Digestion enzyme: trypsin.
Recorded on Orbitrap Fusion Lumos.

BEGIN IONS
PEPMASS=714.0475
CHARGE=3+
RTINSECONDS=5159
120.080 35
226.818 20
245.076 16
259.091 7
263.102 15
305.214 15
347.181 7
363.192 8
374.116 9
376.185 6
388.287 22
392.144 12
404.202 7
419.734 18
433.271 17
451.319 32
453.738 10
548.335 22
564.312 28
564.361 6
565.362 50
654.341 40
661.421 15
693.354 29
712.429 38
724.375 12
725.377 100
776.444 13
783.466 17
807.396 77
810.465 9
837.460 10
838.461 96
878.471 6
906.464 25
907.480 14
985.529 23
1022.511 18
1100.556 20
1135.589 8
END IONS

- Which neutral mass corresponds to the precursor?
  Computed: 2139.121 Da. Method: (m/z − 1.00728) × 3.

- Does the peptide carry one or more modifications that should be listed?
  Yes. Modification entry: a TMTpro tag on the N-terminus and a TMTpro tag on K13.

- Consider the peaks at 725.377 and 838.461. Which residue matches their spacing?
  Here the gap is 113.084, a match for leucine or isoleucine (L/I) with its residue mass of 113.084.

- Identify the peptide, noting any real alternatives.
  (+304.21)-SFDALFDEQAFNK(+304.21) 99%

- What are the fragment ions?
  b4 725.377
b5 838.461
y2 565.362
b3 654.341
y3 712.429
imm F 120.080
y1 451.319
b6 985.529
y2-NH3 548.335
b7 1100.556
y4 783.466
int. DE 245.076
intact tag 305.214
int. FD 263.102
int. FDE 392.144
a5 810.465
int. LFD 376.185

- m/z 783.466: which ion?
  m/z 783.466 is assigned as y4, that is, the last 4 residues (AFNK), charge 1+.

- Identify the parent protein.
  Tryptophan 2,3-dioxygenase (kynA, A0A1Z3N8W3), residues 230 to 242.

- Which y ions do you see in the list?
  y1, y2, y3 and y4.

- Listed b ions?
  b3, b4, b5, b6 and b7.